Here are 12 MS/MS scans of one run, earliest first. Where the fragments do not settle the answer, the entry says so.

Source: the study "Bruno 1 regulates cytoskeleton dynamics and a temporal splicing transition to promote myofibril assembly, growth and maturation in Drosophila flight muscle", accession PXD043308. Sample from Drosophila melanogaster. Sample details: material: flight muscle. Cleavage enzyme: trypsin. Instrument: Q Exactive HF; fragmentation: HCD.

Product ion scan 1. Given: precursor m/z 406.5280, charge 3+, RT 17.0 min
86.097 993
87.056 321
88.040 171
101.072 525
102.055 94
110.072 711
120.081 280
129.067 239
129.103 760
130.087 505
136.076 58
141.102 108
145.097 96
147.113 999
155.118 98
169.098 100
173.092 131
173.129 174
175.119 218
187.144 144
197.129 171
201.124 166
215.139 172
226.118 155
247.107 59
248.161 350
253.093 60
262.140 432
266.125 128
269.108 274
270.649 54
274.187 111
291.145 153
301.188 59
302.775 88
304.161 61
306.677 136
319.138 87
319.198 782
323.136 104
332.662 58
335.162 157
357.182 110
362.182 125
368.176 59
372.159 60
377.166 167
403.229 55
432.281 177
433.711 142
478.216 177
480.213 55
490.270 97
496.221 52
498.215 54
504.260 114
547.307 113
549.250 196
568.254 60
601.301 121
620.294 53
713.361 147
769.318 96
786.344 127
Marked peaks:
ion	m/z
y1 +K	147.11
y2 +D	262.14
y3 +D	377.17
y4 +T	478.22
y5 +A	549.25
y6 +A	620.29
b3 +VMH	368.18
y1-18	129.10
y1-17	130.09
y5-18^2+	266.13
int MHQT	498.22
immonium D	88.04
immonium Q	101.07
immonium H	110.07
Likeliest peptide: VMHQTAATDDK via the M+1 peak
Match probability: 99%
PTMs: none; Share of listed intensity explained: 38%; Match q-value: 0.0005; Protein's organism: Drosophila melanogaster; Precursor neutral mass: 1216.562 Da (M+1 peak)

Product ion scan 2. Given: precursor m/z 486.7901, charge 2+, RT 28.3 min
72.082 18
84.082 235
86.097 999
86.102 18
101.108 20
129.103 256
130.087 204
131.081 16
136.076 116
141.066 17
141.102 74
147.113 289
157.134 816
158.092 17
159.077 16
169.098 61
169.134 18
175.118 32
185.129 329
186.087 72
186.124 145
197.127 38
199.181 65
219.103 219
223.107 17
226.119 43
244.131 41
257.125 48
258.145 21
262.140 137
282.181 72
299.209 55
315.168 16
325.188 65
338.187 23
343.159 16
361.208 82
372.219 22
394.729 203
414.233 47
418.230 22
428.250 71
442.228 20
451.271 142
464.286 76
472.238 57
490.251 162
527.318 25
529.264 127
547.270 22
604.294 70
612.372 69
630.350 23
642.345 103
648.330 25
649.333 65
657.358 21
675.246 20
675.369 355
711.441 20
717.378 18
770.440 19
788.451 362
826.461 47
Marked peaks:
ion	m/z
y1 +K	147.11
y2 +D	262.14
y3 +V	361.21
y4 +E	490.25
y5 +K[+57.0215]	675.37
y5^2+	338.19
y6 +I	788.45
y6^2+	394.73
y7^2+ +L	451.27
b2 +AL	185.13
b5 +IK[+57.0215]E	612.37
b6 +V	711.44
b7 +D	826.46
y1-18	129.10
y1-17	130.09
y2-18	244.13
y4-18	472.24
y5-18	657.36
y6-18	770.44
a2	157.13
int IK[+57.0215]	299.21
int K[+57.0215]E	315.17
int K[+57.0215]EV	414.23
int IK[+57.0215]E	428.25
int IK[+57.0215]EV	527.32
int K[+57.0215]EVD	529.26
immonium V	72.08
immonium K-17	84.08
immonium L/I	86.10
immonium K	101.11
Likeliest peptide: ALIK[+57.0215]EVDK
Match probability: 75%
Precursor neutral mass: 971.566 Da

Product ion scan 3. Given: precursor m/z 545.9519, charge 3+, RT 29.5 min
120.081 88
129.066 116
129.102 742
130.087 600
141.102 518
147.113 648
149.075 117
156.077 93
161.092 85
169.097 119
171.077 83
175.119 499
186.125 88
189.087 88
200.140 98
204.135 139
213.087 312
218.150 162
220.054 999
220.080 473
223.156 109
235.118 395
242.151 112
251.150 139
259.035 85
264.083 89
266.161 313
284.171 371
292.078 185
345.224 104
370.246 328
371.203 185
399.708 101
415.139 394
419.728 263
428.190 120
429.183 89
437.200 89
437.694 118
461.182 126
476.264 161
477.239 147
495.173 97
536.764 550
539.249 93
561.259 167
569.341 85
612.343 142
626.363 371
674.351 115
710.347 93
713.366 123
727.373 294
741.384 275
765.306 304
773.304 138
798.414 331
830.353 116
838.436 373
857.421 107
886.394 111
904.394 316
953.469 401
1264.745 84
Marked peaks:
ion	m/z
y1 +K	147.11
y2 +H	284.17
y3 +S	371.20
y6 +AAI	626.36
y7 +D	741.38
y8 +P	838.44
y8^2+	419.73
y9 +D	953.47
y9^2+	477.24
b3 +K[+57.0215]AI	370.25
b5 +QA	569.34
b7 +ND	798.41
b7^2+	399.71
y1-18	129.10
y1-17	130.09
y2-18	266.16
y11-17^2+	561.26
Likeliest peptide: K[+57.0215]AIQANDPDAAISHK
Match probability: 60%
Other candidates: [+57.0215]-KAIQANDPDAAISHK - 10%
Too few site-determining ions to place the modification firmly.
Precursor neutral mass: 1634.834 Da

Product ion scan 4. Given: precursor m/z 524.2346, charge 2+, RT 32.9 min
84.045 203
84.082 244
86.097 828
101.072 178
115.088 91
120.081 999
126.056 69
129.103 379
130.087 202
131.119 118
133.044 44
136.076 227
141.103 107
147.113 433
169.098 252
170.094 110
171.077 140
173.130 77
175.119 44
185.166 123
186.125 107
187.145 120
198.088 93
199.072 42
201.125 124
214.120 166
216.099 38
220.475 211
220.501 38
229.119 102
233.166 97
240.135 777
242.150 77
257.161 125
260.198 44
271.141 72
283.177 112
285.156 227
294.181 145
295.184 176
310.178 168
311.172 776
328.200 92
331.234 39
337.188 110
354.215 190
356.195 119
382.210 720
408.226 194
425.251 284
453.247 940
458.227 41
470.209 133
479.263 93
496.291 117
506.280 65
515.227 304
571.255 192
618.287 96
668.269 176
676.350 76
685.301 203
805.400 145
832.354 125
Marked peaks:
ion	m/z
y1 +K	147.11
y2 +Y	310.18
y3 +C[+57.0215]	470.21
y4 +T	571.26
y5 +N	685.30
b2 +QS	216.10
y1-18	129.10
y1-17	130.09
y5-17	668.27
b2-18	198.09
b2-17	199.07
a1	101.07
p-18^2+	515.23
immonium Q-17	84.05
immonium K-17	84.08
immonium F	120.08
immonium C(cam)	133.04
immonium Y	136.08
Likeliest peptide: QSFNTC[+57.0215]YK
Match probability: 99%
PTMs: carbamidomethylation on C6; Share of listed intensity explained: 32%; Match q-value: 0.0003; Protein's organism: Drosophila melanogaster; Precursor neutral mass: 1046.455 Da; Cleavage: one end was not made by the enzyme

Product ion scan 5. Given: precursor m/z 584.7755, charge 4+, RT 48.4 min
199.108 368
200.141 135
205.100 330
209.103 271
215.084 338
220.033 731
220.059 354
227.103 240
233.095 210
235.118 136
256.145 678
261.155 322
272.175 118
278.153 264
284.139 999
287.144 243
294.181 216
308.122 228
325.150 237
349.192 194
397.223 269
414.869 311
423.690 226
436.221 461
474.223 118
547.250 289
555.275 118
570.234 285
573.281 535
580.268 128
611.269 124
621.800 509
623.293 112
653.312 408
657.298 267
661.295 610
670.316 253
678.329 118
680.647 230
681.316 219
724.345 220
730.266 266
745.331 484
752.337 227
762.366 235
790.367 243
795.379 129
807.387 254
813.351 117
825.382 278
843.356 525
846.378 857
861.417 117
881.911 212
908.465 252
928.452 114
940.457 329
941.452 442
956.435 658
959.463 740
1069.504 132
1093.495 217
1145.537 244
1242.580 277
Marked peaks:
ion	m/z
y2 +MK	278.15
y3 +A	349.19
y4 +S	436.22
y5 +H	573.28
y5^2+	287.14
y7 +GD	745.33
y8 +T	846.38
y8^2+	423.69
y9 +L	959.46
y10 +W	1145.54
y11 +P	1242.58
y11^2+	621.80
y11^3+	414.87
b2 +MT	233.10
b5 +AHE	570.23
b6 +C[+57.0215]	730.27
b7 +L	843.36
b8 +L	956.44
b9 +H	1093.50
b9^2+	547.25
b15^2+	881.91
y5-18	555.28
y9-18	941.45
b2-18	215.08
a2	205.10
p-17^4+	580.27
int AH	209.10
int HP	235.12
int PW-28	256.15
int PW	284.14
int PWL	397.22
int PWLTGD	670.32
Likeliest peptide: MTAHEC[+57.0215]LLHPWLTGDHSAMK via the M+1 peak
Match probability: 99%
PTMs: carbamidomethylation on C6; Share of listed intensity explained: 61%; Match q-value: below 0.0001; Protein's organism: Drosophila melanogaster; Precursor neutral mass: 2335.073 Da (M+1 peak)

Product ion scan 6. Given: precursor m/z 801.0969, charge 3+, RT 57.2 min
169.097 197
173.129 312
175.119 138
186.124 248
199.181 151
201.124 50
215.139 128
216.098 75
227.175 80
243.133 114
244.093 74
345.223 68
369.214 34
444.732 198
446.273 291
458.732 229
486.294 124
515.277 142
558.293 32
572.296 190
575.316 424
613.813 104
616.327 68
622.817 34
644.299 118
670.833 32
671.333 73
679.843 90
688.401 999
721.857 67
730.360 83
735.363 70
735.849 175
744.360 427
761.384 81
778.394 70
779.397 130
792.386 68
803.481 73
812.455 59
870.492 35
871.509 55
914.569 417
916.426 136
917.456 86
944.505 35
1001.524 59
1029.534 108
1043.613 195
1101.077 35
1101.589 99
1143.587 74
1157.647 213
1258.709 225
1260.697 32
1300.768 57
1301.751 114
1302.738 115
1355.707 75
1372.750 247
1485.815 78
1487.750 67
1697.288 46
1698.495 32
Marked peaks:
ion	m/z
y1 +R	175.12
y3 +AV	345.22
y4 +T	446.27
y5 +E	575.32
y6 +L	688.40
y8 +LI	914.57
y9 +E	1043.61
y10 +N	1157.65
y11 +T	1258.71
y12 +N	1372.75
y13 +L	1485.82
y18^2+	1101.08
b2 +SL	201.12
b4 +K[+57.0215]E	515.28
b5 +T	616.33
b6 +Y	779.40
b7^2+ +H	458.73
b8 +L	1029.53
b9 +N	1143.59
b9^2+	572.30
b10^2+ +T	622.82
b11^2+ +N	679.84
b12^2+ +E	744.36
y5-17	558.29
y12-17	1355.71
b3-17	369.21
b6-18	761.38
b10-18^2+	613.81
b11-18^2+	670.83
b11-17^2+	671.33
b12-18^2+	735.36
b12-17^2+	735.85
b13-17^2+	792.39
a2	173.13
int LI-28	199.18
int EL-28	215.14
int NT	216.10
int LI	227.18
int EL	243.13
int NE	244.09
Likeliest peptide: SLK[+57.0215]ETYHLNTNELILETAVR
Match probability: 70%
Precursor neutral mass: 2400.269 Da

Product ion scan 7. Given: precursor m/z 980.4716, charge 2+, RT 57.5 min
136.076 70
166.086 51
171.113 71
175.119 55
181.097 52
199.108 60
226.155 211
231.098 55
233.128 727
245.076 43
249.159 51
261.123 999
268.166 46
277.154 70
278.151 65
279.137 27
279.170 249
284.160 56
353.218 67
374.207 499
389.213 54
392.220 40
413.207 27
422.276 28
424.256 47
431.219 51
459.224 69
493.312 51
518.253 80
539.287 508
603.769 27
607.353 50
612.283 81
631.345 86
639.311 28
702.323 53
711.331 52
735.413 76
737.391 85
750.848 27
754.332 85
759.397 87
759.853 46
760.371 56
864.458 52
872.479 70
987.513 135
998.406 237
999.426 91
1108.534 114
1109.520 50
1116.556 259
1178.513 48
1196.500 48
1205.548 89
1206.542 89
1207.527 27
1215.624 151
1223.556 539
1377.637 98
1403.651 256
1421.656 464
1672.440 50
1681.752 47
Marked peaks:
ion	m/z
y1 +F	166.09
y2 +L	279.17
y4 +PY	539.29
y6 +PT	737.39
b2 +PK	226.16
b4 +PV	422.28
b5 +A	493.31
b6 +N	607.35
b7 +Q	735.41
b8 +E	864.46
b10 +DE	1108.53
b11 +D	1223.56
b11^2+	612.28
b13 +PT	1421.66
b13^2+	711.33
b14^2+ +P	759.85
y10-18	1207.53
b11-18	1205.55
b11-17^2+	603.77
b13-18	1403.65
b13-18^2+	702.32
b14-18^2+	750.85
int VA	171.11
int PT-18	181.10
int PT	199.11
int PY-28	233.13
int ED	245.08
int YL-28	249.16
int PY	261.12
int PVA	268.17
int YL	277.15
int PYL	374.21
int PTPY	459.22
int PVANQE	639.31
immonium Y	136.08
b11-18 13C	1206.54
Likeliest peptide: PKPVANQEDEDPTPYLF
Match probability: 99%
PTMs: none; Share of listed intensity explained: 73%; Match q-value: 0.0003; Precursor neutral mass: 1958.929 Da; Cleavage: one end was not made by the enzyme

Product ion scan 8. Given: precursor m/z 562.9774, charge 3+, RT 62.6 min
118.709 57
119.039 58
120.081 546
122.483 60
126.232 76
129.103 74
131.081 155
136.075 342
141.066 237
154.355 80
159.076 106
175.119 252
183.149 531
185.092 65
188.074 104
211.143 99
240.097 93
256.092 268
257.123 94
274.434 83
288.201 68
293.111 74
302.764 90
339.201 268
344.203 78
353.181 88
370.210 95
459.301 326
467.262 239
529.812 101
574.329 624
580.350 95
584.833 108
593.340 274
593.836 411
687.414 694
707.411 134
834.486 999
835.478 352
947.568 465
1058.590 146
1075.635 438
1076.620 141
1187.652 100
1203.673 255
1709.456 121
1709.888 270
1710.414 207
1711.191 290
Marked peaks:
ion	m/z
y1 +R	175.12
y3 +K[+57.0215]V	459.30
y4 +D	574.33
y5 +L	687.41
y6 +F	834.49
y7 +L	947.57
y8 +Q	1075.64
y9 +Q	1203.67
y11^2+ +PI	707.41
b2 +AS	159.08
y8-17	1058.59
y8-17^2+	529.81
y9-18^2+	593.34
y9-17^2+	593.84
b2-18	141.07
b3-18	256.09
a2	131.08
int PI-28	183.15
int PI	211.14
int QQ	257.12
int PIQ	339.20
int IQQ	370.21
int PIQQ	467.26
immonium F	120.08
Likeliest peptide: ASDPIQQLFLDK[+57.0215]VR
Match probability: 75%
Precursor neutral mass: 1685.910 Da

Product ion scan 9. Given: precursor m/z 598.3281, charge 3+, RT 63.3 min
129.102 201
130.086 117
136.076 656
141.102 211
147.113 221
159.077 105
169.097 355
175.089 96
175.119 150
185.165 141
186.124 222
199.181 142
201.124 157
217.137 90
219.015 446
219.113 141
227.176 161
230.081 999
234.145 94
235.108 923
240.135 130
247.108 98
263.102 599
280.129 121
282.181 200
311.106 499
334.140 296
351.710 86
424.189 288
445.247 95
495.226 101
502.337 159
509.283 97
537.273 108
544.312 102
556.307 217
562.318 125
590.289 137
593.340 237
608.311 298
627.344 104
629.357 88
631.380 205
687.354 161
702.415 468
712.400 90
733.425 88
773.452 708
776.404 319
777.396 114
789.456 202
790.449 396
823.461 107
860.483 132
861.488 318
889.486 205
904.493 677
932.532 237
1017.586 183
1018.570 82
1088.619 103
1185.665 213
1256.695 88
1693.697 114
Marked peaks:
ion	m/z
y1 +K	147.11
y4 +K[+57.0215]VA	502.34
y5 +E	631.38
y6 +A	702.42
y6^2+	351.71
y7 +A	773.45
y8 +M	904.49
y9 +I	1017.59
y9^2+	509.28
y10 +A	1088.62
y11 +P	1185.67
y11^2+	593.34
y12 +A	1256.70
b2 +YM[+15.9949]	311.11
b3 +I	424.19
b4 +L	537.27
b5 +A	608.31
b7 +PA	776.40
b8 +I	889.49
y1-18	129.10
y1-17	130.09
y2-17	201.12
y14-17^2+	733.43
b2-64	247.11
b5-64	544.31
b6-18	687.35
b7-64	712.40
a8	861.49
int AP-28	141.10
int AP	169.10
int IL-28	199.18
int IL	227.18
int APA	240.14
int LAP	282.18
int M[+15.9949]ILA	445.25
immonium Y	136.08
Likeliest peptide: YM[+15.9949]ILAPAIMAAEK[+57.0215]VAK
Match probability: 70%
Precursor neutral mass: 1791.962 Da

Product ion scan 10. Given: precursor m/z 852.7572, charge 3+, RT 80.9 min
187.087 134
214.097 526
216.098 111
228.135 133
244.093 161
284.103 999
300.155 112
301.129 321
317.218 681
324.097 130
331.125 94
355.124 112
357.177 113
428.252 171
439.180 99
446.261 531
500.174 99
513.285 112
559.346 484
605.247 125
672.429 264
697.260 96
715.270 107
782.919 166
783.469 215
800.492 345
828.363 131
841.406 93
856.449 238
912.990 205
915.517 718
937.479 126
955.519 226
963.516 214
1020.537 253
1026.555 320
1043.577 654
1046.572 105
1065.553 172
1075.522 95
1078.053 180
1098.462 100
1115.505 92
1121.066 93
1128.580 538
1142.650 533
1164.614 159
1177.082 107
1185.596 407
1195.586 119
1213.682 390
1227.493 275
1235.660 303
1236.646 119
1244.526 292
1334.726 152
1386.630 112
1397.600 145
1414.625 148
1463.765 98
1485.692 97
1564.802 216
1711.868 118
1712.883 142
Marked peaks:
ion	m/z
y3 +GLK	317.22
y4 +E	446.26
y5 +L	559.35
y6 +L	672.43
y7 +Q	800.49
y8 +D	915.52
y9 +Q	1043.58
y10 +V	1142.65
y11 +A	1213.68
y13 +E[+21.9819]V	1463.77
y14 +T	1564.80
y14^2+	782.92
y15^2+ +F	856.45
y16^2+ +L	912.99
y17^2+ +T	963.52
y18^2+ +N	1020.54
y19^2+ +D	1078.05
y20^2+ +T	1128.58
y21^2+ +N	1185.60
b2 +WN	301.13
b10	1244.53
b12 +VA	1414.63
y4-18	428.25
y7-17	783.47
y9-17	1026.56
y9-18^2+	513.29
y21-17^2+	1177.08
b2-17	284.10
b4-17	500.17
b6-17	715.27
b7-17	828.36
b10-17	1227.49
b12-17	1397.60
a12	1386.63
int NT	216.10
int VQ	228.14
int QD	244.09
int LEG	300.16
int NTD	331.13
int DQL	357.18
Likeliest peptide: WNTDNTLFTEVAVQDQLLEGLK with a sodium ion in place of a proton (+21.982 Da); the site is not settled
Match probability: 90%
Protein's organism: Drosophila melanogaster; Precursor neutral mass: 2555.250 Da

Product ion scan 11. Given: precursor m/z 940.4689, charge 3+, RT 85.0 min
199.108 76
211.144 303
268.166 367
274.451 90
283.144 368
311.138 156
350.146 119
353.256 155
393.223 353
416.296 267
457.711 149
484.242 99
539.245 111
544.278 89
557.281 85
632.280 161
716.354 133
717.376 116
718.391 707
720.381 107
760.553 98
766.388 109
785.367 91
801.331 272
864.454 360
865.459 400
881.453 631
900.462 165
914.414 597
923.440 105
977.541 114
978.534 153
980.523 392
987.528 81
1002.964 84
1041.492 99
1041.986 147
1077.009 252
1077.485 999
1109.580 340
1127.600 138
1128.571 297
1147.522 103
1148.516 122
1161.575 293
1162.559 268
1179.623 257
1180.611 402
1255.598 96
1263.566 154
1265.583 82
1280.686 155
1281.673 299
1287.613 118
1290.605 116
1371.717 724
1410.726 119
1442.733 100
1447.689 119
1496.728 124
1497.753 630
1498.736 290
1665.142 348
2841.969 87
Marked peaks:
ion	m/z
y4	544.28
y6 +TA	716.35
y9 +SAI	987.53
y11 +SS	1161.58
y13 +PL	1371.72
y14 +A	1442.73
b6	801.33
b7 +I	914.41
b7^2+	457.71
b8 +Y	1077.49
b8^2+	539.25
b9 +W	1263.57
b9^2+	632.28
b11 +LA	1447.69
Likeliest peptide: HFESNWIYWLAPLSSSAITAYAYK via the M+1 peak
Match probability: 90%
PTMs: none; Share of listed intensity explained: 27%; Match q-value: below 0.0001; Protein's organism: Drosophila melanogaster; Precursor neutral mass: 2818.385 Da (M+1 peak)

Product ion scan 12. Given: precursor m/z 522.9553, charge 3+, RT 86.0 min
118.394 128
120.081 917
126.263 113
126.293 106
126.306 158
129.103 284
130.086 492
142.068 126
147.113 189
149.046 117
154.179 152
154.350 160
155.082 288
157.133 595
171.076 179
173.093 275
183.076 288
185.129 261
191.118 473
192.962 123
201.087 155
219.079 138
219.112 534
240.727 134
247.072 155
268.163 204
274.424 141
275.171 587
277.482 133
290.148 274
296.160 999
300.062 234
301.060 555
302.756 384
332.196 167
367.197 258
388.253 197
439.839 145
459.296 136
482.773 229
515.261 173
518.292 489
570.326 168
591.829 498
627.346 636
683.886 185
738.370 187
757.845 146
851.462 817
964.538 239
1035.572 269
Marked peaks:
ion	m/z
y1 +K	147.11
y3 +GA	275.17
y4 +L	388.25
y5 +A	459.30
y7 +E[+21.9819]Q	738.37
y8 +L	851.46
y9 +I	964.54
y9^2+	482.77
y10 +A	1035.57
y10^2+	518.29
y11^2+ +F	591.83
y12^2+ +A	627.35
y13^2+ +L	683.89
b2 +EA	201.09
y1-18	129.10
y1-17	130.09
y6-17	570.33
b2-18	183.08
b3-18	296.16
b4-18	367.20
a2	173.09
int AL-28	157.13
int AL	185.13
int AF-28	191.12
int AF	219.11
int AFA	290.15
int LAF	332.20
immonium F	120.08
Likeliest peptide: EALAFAILEQALGAK and a sodium ion in place of a proton (+21.982 Da), position not fixed by the fragments
Match probability: 90%
Protein's organism: Drosophila melanogaster; Precursor neutral mass: 1565.844 Da